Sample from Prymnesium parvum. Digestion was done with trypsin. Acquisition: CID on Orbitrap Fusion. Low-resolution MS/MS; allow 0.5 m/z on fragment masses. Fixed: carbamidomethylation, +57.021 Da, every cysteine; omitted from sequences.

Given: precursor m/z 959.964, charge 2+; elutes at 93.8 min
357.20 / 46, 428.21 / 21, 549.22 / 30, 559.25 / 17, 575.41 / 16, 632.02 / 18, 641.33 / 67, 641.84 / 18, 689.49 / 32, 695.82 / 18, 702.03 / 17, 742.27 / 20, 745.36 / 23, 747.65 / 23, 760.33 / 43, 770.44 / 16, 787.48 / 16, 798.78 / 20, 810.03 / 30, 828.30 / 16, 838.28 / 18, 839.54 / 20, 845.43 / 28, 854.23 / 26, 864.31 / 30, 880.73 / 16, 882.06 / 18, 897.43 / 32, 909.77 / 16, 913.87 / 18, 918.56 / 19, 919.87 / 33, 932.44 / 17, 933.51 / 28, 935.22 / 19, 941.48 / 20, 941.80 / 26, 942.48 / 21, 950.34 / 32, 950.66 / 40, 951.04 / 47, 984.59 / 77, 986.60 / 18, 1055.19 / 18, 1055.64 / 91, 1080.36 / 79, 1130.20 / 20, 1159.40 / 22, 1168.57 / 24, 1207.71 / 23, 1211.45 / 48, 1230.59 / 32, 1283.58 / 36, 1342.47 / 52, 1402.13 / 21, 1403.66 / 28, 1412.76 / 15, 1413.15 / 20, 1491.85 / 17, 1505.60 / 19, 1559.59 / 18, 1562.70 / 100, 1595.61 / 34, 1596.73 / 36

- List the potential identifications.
  GGSSAFEDIASHANFAPLK
Probability: 99%

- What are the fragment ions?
  y3 (357.20); y4 (428.21); y5 (575.41); y6 (689.49); y7 (760.33); y8 (897.43); y9 (984.59); y10 (1055.64); y11 (1168.57); y12 (1283.58); y13 (1412.76); y14 (1559.59); b9 (864.31); b10 (935.22); b12 (1159.40); b13 (1230.59); b15 (1491.85); b16 (1562.70); y7-H2O (742.27); p-H2O++ (951.04)

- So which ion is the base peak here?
  The peak at m/z 1562.70 belongs to b16, i.e. the first 16 residues (GGSSAFEDIASHANFA), charge 1+.

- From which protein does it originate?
  Fibronectin type-III domain-containing protein (AB1Y20_021569, A0AB34JLW6), residues 166 to 184.

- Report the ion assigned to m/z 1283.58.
  m/z 1283.58 is y12: the last 12 residues (DIASHANFAPLK), charge 1+.